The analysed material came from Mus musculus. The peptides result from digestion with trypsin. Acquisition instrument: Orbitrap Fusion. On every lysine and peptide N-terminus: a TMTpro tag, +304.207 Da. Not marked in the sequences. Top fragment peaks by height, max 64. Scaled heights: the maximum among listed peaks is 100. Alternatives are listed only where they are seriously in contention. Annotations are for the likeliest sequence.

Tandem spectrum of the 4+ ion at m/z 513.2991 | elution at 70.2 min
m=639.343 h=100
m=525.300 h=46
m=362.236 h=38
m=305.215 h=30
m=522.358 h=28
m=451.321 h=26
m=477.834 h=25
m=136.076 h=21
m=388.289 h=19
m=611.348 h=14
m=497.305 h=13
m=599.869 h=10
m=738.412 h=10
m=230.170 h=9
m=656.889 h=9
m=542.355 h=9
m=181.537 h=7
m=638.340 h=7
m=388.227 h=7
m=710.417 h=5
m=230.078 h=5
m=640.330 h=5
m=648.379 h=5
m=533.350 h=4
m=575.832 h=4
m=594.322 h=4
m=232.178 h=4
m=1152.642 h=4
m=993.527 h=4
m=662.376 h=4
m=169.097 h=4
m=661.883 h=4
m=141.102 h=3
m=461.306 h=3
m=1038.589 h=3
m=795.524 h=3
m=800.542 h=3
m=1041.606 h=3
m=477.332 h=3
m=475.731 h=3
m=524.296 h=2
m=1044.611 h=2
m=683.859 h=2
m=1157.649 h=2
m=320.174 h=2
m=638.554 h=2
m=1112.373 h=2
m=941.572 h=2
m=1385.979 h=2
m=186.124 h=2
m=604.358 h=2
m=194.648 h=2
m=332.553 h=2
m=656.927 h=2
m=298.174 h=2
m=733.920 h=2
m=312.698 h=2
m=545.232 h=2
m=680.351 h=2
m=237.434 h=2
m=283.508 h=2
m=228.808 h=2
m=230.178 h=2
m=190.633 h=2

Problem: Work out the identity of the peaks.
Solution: 451.321 y1+, 522.358 y2+, 477.834 y3++, 542.355 y4++, 599.869 y5++, 656.889 y6++, 362.236 b1+, 525.300 b2+, 639.343 b3+, 738.412 b4+, 533.350 y4-H2O++, 648.379 y6-NH3++, 497.305 a2+, 611.348 a3+, 710.417 a4+, 230.078 int(ND), 136.076 Imm-Y, 305.215 intact tag

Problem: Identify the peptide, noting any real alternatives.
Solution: GYNVNDEKAK - secure

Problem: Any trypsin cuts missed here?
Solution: The chain stayed uncut after K8, which makes 1.

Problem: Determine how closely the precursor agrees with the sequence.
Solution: theoretical_mz=513.2992; error=-0.2 ppm.

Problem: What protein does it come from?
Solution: Brain acid soluble protein 1 (Basp1, Q91XV3), residues 11 to 20.

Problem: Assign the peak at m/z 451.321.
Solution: The peak at m/z 451.321 comes from y1+, that is, the last residue (K), charge 1+.